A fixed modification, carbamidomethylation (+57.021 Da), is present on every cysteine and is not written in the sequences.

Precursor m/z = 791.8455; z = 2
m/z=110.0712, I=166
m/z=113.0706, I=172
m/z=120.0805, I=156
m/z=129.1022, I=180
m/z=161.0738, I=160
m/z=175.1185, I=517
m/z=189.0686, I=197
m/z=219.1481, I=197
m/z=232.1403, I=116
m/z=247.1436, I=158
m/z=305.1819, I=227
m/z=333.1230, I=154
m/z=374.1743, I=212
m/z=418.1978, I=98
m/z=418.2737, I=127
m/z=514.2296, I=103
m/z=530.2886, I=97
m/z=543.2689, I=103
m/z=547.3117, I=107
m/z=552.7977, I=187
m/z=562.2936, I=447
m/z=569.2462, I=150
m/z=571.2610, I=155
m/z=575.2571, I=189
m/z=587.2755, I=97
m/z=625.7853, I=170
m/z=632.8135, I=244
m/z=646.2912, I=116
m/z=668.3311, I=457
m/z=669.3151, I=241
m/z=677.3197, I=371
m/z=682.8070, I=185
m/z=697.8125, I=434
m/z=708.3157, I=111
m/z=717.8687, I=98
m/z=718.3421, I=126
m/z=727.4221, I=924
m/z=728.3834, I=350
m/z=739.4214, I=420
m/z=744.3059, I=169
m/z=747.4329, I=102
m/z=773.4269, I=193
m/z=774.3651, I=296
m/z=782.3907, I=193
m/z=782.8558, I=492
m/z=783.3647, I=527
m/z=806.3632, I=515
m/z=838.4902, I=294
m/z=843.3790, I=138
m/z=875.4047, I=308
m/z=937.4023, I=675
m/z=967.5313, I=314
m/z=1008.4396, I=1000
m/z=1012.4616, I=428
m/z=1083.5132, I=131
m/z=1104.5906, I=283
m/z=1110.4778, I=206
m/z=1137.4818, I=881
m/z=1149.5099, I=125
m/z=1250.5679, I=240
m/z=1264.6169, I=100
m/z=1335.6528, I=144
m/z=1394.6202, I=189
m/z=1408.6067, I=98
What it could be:
#1 GMGSLEAMEN(deam)GSKDR	near certain
Modifications: deamidation on N10 | Molecular formula: C61H103N19O26S2 | Calculated monoisotopic mass: 1581.6763 Da | Mass error: +0.1 ppm | Explained intensity: 37% | Cleavages seen: 9 of 14 | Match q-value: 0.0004 | Precursor neutral mass: 1581.676 Da | Order not shown by the fragments: G1-M2, G3-S4, G11-D14
Annotated peaks: 161.0738 = a2; 175.1185 = y1; 189.0686 = b2; 333.1230 = b4; 562.2936 = y5; 569.2462 = y10^2; 625.7853 = y11^2; 646.2912 = b7; 677.3197 = y6; 697.8125 = y13^2; 806.3632 = y7; 937.4023 = y8; 1008.4396 = y9; 1137.4818 = y10; 1250.5679 = y11; 1394.6202 = y13

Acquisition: Peptides were produced with trypsin as the protease. The instrument in this experiment was Orbitrap Exploris 480; ions were fragmented by HCD.